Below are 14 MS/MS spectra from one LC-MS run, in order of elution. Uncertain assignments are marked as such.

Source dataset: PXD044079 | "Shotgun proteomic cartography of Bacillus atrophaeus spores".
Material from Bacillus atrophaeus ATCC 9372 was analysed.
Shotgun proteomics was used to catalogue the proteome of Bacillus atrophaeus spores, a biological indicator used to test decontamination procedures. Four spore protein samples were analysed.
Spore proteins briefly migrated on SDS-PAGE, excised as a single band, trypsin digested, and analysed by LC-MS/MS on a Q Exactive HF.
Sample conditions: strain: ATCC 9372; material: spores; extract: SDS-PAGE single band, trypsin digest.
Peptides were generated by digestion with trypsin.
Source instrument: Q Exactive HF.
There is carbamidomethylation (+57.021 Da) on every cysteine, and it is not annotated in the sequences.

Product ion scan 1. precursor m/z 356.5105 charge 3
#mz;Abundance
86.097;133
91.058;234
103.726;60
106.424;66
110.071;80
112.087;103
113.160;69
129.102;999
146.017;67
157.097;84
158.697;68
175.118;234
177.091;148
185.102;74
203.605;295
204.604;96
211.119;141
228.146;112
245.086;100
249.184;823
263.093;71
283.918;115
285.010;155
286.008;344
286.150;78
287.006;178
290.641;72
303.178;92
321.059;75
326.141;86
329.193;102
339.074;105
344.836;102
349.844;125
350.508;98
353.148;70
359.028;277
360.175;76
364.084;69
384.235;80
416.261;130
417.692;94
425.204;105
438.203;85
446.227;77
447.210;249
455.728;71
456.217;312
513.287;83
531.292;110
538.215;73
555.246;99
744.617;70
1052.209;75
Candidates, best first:
1) GVAREDIQR, carrying an aluminium ion in place of three protons (+23.958 Da) at an undetermined site (fairly confident)
Protein's organism: Bacillus atrophaeus | Neutral mass: 1066.510 Da
Peaks accounted for: y1 +R (175.118), y2 +Q (303.178), y3 +I (416.261), y4 +D(al) (555.246), y7(2+) +ARE (456.217), b2 +GV (157.097), b4 +AR (384.235), b8(2+) (447.210), y2-17 (286.150), y4-17 (538.215), b8-18(2+) (438.203), a2 (129.102), p-18(3+) (350.508), L/I immonium (86.097), R-17 immonium (112.087)

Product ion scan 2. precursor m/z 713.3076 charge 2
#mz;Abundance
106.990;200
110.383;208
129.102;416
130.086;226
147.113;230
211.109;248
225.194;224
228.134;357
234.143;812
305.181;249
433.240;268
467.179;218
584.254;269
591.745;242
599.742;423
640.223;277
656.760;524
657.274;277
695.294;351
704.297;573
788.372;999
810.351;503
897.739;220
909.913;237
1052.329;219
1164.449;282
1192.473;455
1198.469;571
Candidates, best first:
1) INSDGEPEEGAASK and a sodium ion in place of a proton (+21.982 Da), position not fixed by the fragments (fairly confident)
Protein's organism: Bacillus atrophaeus | Neutral mass: 1424.601 Da
Peaks accounted for: y1 +K (147.113), y2 +S (234.143), y3 +A (305.181), y5 +GA (433.240), y6 +E(na) (584.254), y8 +PE (810.351), y12 (1198.469), y12(2+) (599.742), y13(2+) +N (656.760), b2 +IN (228.134), b12 (1192.473), y1-18 (129.102), y1-17 (130.086), b2-17 (211.109), b7-18 (695.294), p-18(2+) (704.297)

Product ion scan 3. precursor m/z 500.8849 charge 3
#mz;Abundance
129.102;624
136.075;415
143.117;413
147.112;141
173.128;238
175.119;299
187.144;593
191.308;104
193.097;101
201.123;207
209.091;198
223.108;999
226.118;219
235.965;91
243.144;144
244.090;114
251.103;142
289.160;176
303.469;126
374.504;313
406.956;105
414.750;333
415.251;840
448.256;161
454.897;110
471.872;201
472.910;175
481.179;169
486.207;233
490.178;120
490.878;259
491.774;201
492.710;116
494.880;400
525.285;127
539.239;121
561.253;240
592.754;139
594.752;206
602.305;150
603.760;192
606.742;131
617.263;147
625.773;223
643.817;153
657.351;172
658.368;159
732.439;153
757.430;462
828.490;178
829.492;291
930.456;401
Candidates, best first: no confident match
Neutral mass: 1499.633 Da

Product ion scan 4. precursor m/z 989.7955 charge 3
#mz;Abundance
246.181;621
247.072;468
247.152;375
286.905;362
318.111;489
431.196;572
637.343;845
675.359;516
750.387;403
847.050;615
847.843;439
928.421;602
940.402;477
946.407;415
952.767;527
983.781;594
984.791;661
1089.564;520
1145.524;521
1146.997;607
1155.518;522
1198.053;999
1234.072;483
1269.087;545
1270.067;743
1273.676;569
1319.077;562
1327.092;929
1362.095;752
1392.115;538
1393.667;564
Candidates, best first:
1) LAMDAASSEFYNKEDGKYHLSGEGVVK + a sodium ion in place of a proton (+21.982 Da) (site open) (tentative)
Neutral mass: 2966.365 Da
Peaks accounted for: y2 +VK (246.181), y7 (675.359), y12 (1273.676), y12(2+) (637.343), y21(2+) (1198.053), y23(2+) +AA (1269.087), y25(2+) +MD (1392.115), y25(3+) (928.421), b4 (431.196), b15(2+) (847.843), b17(2+) +GK (940.402), b20(2+) +YHL (1146.997), y20-18(2+) (1145.524), p-18(3+) (983.781), internal MD (247.072), internal AMD (318.111)

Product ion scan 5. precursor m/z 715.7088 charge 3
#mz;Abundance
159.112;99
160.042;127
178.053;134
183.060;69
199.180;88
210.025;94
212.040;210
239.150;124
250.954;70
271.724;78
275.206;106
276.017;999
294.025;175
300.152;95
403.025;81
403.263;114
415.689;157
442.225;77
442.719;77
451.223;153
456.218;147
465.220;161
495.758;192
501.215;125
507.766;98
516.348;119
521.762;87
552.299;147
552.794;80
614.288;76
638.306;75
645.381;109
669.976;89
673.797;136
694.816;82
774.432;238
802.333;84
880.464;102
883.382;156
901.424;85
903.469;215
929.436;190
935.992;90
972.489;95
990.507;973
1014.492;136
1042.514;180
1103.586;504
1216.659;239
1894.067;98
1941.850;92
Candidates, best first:
1) M(ox)KQD(-h2o)IESVLISEEEIQKK (leaning)
Neutral mass: 2144.105 Da
Peaks accounted for: y2 +KK (275.206), y3 +Q (403.263), y4 +I (516.348), y5 +E (645.381), y6 +E (774.432), y7 +E (903.469), y8 +S (990.507), y8(2+) (495.758), y9 +I (1103.586), y9(2+) (552.299), y10 +L (1216.659), b4 (501.215), b5 +I (614.288), b7(2+) +ES (415.689), b8 +V (929.436), b8(2+) (465.220), b9 +L (1042.514), b9(2+) (521.762), y8-18 (972.489), b8-18(2+) (456.218)

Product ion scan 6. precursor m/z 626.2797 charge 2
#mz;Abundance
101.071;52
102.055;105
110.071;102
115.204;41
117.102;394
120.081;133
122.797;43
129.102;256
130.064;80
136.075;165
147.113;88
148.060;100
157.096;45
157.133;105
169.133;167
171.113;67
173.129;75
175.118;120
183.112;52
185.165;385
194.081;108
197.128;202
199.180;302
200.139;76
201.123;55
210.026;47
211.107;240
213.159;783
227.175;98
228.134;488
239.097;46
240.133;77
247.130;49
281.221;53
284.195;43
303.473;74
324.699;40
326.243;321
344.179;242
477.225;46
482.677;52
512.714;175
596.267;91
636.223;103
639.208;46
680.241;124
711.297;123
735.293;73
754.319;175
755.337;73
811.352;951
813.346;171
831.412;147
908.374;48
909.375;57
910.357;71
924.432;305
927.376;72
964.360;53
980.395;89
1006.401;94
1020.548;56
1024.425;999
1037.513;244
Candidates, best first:
1) VQPTDDMVPVE, carrying a sodium ion in place of a proton (+21.982 Da) at an undetermined site (fairly confident)
Protein's organism: Bacillus atrophaeus | Neutral mass: 1250.545 Da
Peaks accounted for: y1 +E (148.060), y2 +V (247.130), y3 +P (344.179), y6 +D(na)MV (711.297), y8 +TD (927.376), y9 +P (1024.425), b2 +VQ (228.134), b8 (908.374), y8-18 (909.375), y9-18 (1006.401), b2-17 (211.107), a2 (200.139), Q immonium (101.071), E immonium (102.055)

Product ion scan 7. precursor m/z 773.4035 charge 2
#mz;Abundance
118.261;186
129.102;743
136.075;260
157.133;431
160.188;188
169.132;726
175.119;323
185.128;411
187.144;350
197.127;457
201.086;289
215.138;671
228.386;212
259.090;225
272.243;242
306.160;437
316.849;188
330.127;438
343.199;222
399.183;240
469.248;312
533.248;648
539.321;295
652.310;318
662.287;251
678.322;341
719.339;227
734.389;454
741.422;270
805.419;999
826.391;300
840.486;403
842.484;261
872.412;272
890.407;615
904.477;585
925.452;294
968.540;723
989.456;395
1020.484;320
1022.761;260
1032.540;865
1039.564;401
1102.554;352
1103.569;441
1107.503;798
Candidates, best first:
1) TIASALVEVEPGGM(ox)R (leaning)
2) TIASALVEVEP(ox)GGMR (doubtful)
Same sequence; the site is what is uncertain.
Neutral mass: 1544.792 Da
Peaks accounted for (top candidate): y1 +R (175.119), y5 (533.248), y6 +E (662.287), y8 +EV (890.407), y9 +V (989.456), y10 +L (1102.554), b2 +TI (215.138), y5-64 (469.248), b2-18 (197.127), b6-18 (539.321), a2 (187.144), internal IASA (343.199)

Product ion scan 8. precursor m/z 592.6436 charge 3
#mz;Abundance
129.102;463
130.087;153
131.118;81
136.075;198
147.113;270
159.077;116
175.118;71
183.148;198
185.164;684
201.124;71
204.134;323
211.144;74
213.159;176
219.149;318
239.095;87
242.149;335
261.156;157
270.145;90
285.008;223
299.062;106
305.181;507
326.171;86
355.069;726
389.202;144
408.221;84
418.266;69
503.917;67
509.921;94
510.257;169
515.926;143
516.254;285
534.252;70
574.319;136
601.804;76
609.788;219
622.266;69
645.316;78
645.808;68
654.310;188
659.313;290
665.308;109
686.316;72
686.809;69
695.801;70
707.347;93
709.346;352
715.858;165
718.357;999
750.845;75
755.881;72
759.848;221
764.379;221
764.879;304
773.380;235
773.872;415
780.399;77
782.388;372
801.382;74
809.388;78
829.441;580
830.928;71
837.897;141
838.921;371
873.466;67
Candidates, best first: none found
Neutral mass: 1774.909 Da

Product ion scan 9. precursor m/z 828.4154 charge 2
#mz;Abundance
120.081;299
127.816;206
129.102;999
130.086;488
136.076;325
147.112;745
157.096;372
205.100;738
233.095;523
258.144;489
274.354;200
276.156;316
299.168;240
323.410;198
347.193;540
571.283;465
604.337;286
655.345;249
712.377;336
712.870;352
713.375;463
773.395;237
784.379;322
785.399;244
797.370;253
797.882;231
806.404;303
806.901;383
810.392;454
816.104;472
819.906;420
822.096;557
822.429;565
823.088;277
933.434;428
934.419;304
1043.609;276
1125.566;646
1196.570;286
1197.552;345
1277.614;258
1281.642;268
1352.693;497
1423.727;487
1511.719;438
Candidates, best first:
1) TMAGGITTIAGEAIAEK, carrying a sodium ion in place of a proton (+21.982 Da) at an undetermined site (fairly confident)
Protein's organism: Bacillus atrophaeus | Neutral mass: 1654.816 Da
Peaks accounted for: y1 +K (147.112), y2 +E (276.156), y3 +A (347.193), y8 (810.392), y11 +TTI (1125.566), y14 +GGI (1352.693), y15 +A (1423.727), y15(2+) (712.377), b2 +TM (233.095), b13 (1196.570), y1-18 (129.102), y1-17 (130.086), y2-18 (258.144), a2 (205.100), p-17(2+) (819.906), internal AGGI (299.168)

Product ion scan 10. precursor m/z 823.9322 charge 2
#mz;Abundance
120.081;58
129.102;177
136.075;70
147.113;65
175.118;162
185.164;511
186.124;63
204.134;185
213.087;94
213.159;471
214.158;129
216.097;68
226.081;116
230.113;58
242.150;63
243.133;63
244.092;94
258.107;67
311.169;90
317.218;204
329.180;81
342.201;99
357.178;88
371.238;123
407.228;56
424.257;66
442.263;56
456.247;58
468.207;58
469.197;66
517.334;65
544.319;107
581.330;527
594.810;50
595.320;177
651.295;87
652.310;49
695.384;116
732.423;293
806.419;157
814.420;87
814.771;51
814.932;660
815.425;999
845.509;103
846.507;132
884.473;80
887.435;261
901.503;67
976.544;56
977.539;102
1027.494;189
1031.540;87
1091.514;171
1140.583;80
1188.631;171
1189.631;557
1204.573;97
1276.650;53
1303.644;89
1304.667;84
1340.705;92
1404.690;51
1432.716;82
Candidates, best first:
1) QISIIGM(ox)PMDLGQAR via the M+1 peak (tentative)
Neutral mass: 1645.850 Da (M+1 peak)
Peaks accounted for: y1 +R (175.118), y5 (544.319), y8 +PMD (887.435), y11 +IGM(ox) (1204.573), y13 +SI (1404.690), b2 +QI (242.150), b3 +S (329.180), b4 +I (442.263), y10-64 (1027.494), y11-64 (1140.583), b3-18 (311.169), b4-18 (424.257), p-18(2+) (814.420)

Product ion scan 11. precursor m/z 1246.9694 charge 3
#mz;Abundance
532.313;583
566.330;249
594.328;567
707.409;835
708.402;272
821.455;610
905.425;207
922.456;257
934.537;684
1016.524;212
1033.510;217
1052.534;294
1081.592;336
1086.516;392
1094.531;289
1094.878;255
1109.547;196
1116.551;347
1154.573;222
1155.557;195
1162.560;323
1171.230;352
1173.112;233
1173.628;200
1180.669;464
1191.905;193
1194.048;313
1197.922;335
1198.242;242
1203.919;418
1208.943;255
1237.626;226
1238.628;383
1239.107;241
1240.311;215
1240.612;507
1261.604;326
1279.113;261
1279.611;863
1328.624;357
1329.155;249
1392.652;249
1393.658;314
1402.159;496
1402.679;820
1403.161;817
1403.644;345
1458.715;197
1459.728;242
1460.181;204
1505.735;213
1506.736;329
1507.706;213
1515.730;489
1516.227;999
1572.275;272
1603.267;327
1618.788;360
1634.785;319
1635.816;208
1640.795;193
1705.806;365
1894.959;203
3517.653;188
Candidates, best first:
1) ILTEHLNIFVGLTDEAQHAEIMVEKEEDQKEK via the M+2 peak (confident)
Chemical formula: C163H262N42O56S | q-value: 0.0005 | Protein's organism: Bacillus atrophaeus | Neutral mass: 3737.886 Da (M+2 peak)
Peaks accounted for: y4 (532.313), y7 +EED (905.425), y8 +K (1033.510), y9 +E (1162.560), y10 +V (1261.604), y11 +M (1392.652), y12 +I (1505.735), y13 +E (1634.785), y14 +A (1705.806), y20(2+) (1194.048), y22(2+) +GL (1279.113), y23(2+) +V (1328.624), y24(2+) +F (1402.159), y25(2+) +I (1458.715), y26(2+) +N (1515.730), y27(2+) +L (1572.275), y28(2+) +H (1640.795), b5 (594.328), b6 +L (707.409), b7 +N (821.455), b8 +I (934.537), b9 +F (1081.592), b10 +V (1180.669), b17 (1894.959), b18(2+) +H (1016.524), b20(2+) +AE (1116.551), b21(2+) +I (1173.112), b22(2+) +M (1238.628), b28(2+) (1603.267), y24-17(2+) (1393.658), y26-18(2+) (1506.736), a5 (566.330), p-18(3+) (1240.311), p-17(3+) (1240.612), y22(2+)+i (1279.611), y26(2+)+i (1516.227)

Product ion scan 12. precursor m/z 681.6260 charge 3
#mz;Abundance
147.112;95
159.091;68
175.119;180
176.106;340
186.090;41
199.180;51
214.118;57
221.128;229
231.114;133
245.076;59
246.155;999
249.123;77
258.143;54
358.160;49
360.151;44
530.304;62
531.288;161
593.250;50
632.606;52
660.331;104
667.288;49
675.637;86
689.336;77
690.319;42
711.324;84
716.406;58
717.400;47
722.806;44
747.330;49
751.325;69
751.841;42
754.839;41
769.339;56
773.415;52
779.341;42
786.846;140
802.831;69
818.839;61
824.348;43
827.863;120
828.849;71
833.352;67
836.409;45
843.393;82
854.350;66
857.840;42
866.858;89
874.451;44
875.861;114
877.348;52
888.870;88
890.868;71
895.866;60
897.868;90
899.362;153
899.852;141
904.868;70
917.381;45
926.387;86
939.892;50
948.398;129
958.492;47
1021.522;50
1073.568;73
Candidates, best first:
1) FTEEDFNTFTIEGLDAR with a calcium ion in place of two protons (+37.947 Da) (unlocalised) (fairly confident)
Protein's organism: Bacillus atrophaeus | Neutral mass: 2041.856 Da
Peaks accounted for: y1 +R (175.119), y2 +A (246.155), y5 +GLD (531.288), y6 +E (660.331), y7 +I (773.415), y8 +T (874.451), y9 +F (1021.522), y14(2+) (833.352), y15(2+) +E (897.868), y16(2+) +T (948.398), y16(3+) (632.606), b2 +FT (249.123), y14-18(2+) (824.348), y15-18(2+) (888.870), y16-17(2+) (939.892), b2-18 (231.114), b3-18 (360.151), a2 (221.128)

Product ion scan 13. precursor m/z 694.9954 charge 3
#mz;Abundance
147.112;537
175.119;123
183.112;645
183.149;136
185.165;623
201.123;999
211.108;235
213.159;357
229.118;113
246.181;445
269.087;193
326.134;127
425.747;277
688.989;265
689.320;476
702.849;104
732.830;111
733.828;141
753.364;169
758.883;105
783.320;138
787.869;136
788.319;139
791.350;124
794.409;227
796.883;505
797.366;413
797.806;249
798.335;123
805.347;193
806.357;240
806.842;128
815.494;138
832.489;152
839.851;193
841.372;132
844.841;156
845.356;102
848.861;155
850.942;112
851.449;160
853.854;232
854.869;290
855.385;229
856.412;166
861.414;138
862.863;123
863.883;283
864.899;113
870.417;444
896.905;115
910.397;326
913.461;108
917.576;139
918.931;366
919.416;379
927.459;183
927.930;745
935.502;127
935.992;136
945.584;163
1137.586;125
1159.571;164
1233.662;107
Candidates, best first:
1) EVDFSNVYFEAGQSLLVK plus a calcium ion in place of two protons (+37.947 Da), site not determined (tentative)
Neutral mass: 2081.964 Da
Peaks accounted for: y1 +K (147.112), y2 +V (246.181), y8 (815.494), y13(2+) (753.364), y14(2+) +S (796.883), y15(2+) +F (870.417), y16(2+) +D (927.930), b2 +EV (229.118), b7 (791.350), y15-18(2+) (861.414), y16-18(2+) (918.931), y16-17(2+) (919.416), b2-18 (211.108), b3-18 (326.134), a2 (201.123), p-18(3+) (688.989), p-17(3+) (689.320), internal LV-28 (185.165), internal LV (213.159)

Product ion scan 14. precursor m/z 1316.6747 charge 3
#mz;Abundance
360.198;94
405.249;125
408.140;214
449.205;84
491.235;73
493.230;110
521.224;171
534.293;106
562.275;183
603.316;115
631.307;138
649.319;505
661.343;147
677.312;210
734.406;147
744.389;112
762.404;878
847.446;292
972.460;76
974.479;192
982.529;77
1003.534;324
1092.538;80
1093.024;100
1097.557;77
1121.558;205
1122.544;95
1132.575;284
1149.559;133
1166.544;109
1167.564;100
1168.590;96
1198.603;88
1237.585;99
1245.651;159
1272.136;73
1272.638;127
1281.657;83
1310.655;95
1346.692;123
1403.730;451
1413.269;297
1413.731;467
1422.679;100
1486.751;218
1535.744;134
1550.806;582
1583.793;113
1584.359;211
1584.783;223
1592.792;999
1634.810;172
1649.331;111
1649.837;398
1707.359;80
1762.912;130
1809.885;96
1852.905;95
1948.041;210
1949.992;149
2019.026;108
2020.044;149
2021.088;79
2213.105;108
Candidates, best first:
1) LKYEDIPDFPVSTVEGHAGQLVFGTLEGVSVVAMQGR via the M+2 peak (confident)
Chemical formula: C177H277N45O55S | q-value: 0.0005 | Protein's organism: Bacillus atrophaeus | Neutral mass: 3947.002 Da (M+2 peak)
Peaks accounted for: y3 +QGR (360.198), y4 +M (491.235), y5 +A (562.275), y6 +V (661.343), y8 +SV (847.446), y10 +GV (1003.534), y11 +E (1132.575), y12 +L (1245.651), y13 +T (1346.692), y14 +G (1403.730), y15 +F (1550.806), y16 +V (1649.837), y19 +GQL (1948.041), y22 +GHA (2213.105), y29(2+) (1486.751), y31(2+) +PD (1592.792), y32(2+) +I (1649.331), y35(2+) +YED (1852.905), b3 +LKY (405.249), b4 +E (534.293), b5 +D (649.319), b6 +I (762.404), b8 +PD (974.479), b9 +F (1121.558), b20(2+) (1092.538), b22(2+) +LV (1198.603), b23(2+) +F (1272.136), y30-17(2+) (1535.744), y31-18(2+) (1583.793), b5-18 (631.307), b6-18 (744.389), b30-18(2+) (1584.783), b31-17(2+) (1634.810), a6 (734.406), internal YED (408.140), internal YEDI (521.224), b23(2+)+i (1272.638)